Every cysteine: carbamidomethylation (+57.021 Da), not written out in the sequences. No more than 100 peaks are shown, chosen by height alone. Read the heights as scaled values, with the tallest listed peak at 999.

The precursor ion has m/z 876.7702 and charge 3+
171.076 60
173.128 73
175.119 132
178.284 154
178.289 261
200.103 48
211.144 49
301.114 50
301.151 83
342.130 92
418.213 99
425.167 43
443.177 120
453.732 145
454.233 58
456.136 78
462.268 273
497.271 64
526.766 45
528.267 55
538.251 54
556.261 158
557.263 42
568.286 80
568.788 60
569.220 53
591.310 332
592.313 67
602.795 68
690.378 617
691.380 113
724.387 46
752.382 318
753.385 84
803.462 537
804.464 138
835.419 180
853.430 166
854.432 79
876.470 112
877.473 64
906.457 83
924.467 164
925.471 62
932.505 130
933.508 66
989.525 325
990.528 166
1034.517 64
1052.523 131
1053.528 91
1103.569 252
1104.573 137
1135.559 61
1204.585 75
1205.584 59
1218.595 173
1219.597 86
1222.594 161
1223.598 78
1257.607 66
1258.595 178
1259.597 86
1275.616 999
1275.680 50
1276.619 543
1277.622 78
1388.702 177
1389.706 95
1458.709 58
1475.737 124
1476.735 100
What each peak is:
175.119	y1 +R
462.268	y4 +STV
591.310	y5 +E
690.378	y6 +V
803.462	y7 +I
932.505	y8 +E
989.525	y9 +G
1103.569	y10 +N
1218.595	y11 +D
1275.616	y12 +G
1388.702	y13 +I
1475.737	y14 +S
211.144	b2 +LP
556.261	b5 +EDT
752.382	b7 +PV
853.430	b8 +T
924.467	b9 +A
1052.523	b10 +Q
1257.607	y12-H2O
1258.595	y12-NH3
1458.709	y14-NH3
538.251	b5-H2O
835.419	b8-H2O
906.457	b9-H2O
1034.517	b10-H2O
1135.559	b11-H2O
1222.594	b12-H2O
528.267	a5
724.387	a7
200.103	internal AQ
301.114	internal NGE
301.151	internal TAQ
342.130	internal PED
443.177	internal PEDT
497.271	internal PVTAQ
557.263	b5+i
592.313	y5+i
691.380	y6+i
753.385	b7+i
804.464	y7+i
854.432	b8+i
925.471	b9+i
933.508	y8+i
990.528	y9+i
1053.528	b10+i
1104.573	y10+i
1219.597	y11+i
1223.598	b12-H2O+i
1259.597	y12-NH3+i
1276.619	y12+i
1277.622	y12+2i
1389.706	y13+i
1476.735	y14+i
Best match: LPEDTPVTAQTSIGDNGEIVESTVR - near certain, 99%
Modifications: none
Chemical formula: C110H182N30O44
Precursor error: -1.5 ppm
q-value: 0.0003
Protein match: Glucans biosynthesis protein G (mdoG, P67556)
Position in protein: 439-463
Protein's organism: Escherichia coli
Precursor neutral mass: 2627.289 Da
Residues the ladder does not order: L1-P2, E3-T5, P6-V7, S22-V24

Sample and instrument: Sample from Escherichia coli. Conditions of this sample: run type: fraction series; strain: K12; material: affinity pull-down eluate from cell lysate; genotype: SPA-tagged nusG; treatment: anti-FLAG pull-down, bait NusG; extract: sulfo-SDA crosslinked tryptic peptides, peptide size exclusion fraction; fraction: SEC fraction 08. enzyme=trypsin. Spectra from Orbitrap Fusion Lumos.